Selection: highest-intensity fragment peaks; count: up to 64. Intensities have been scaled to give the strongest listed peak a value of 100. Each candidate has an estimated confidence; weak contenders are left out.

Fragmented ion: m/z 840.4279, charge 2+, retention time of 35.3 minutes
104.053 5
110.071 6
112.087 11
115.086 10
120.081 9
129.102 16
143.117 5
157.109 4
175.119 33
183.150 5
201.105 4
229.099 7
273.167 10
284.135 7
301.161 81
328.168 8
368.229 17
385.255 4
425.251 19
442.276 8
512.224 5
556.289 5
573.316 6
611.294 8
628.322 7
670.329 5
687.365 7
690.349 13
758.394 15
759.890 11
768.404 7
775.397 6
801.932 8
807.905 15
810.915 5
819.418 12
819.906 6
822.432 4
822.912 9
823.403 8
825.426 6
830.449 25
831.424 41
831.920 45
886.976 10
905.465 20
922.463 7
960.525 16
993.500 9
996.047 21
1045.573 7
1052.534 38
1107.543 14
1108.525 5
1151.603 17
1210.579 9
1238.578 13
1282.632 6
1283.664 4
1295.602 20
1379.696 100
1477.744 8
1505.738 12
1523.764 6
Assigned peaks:
1379.696: y12
301.161: b3
831.920: precursor-NH3^2
831.424: precursor-H2O^2
1052.534: y9
175.119: y1
1295.602: b12
905.465: y8
425.251: y4-NH3
368.229: y3-NH3
1151.603: y10
758.394: y7
1107.543: b10
690.349: y12^2
1238.578: b11
1505.738: b14
112.087: imm. R-NH3
759.890: y13-NH3^2
273.167: a3
1210.579: a11
120.081: imm. F
993.500: b9
442.276: y4
328.168: int(PMV)
1477.744: a14
611.294: b6-NH3
922.463: b8
284.135: b3-NH3
628.322: b6
229.099: int(PM)
687.365: y6
768.404: y13^2
1282.632: y11
573.316: y5
775.397: b7
512.224: b5-NH3
556.289: y5-NH3
670.329: y6-NH3
104.053: imm. M
385.255: y3
157.109: y1-H2O
201.105: int(PM-CO)
What it could be:
- GSRPMVFFANMGPLR (0.99)
Modified residues: none; Cleavages seen: 12 of 14; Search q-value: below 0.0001; Protein: Methylmalonyl-CoA mutase (Amuc_1984, B2UNS9); Order not shown by the fragments: G1-S2, P13-L14

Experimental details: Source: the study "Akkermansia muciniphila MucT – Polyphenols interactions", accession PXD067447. Material from Akkermansia muciniphila ATCC BAA-835 was analysed. Conditions of this sample: strain: MucT (ATCC BAA-835); material: cells; medium: basal medium; treatment: vehicle control; time: 21 h. Digested with trypsin. Precursors were fragmented using HCD; instrument: Orbitrap Exploris 480.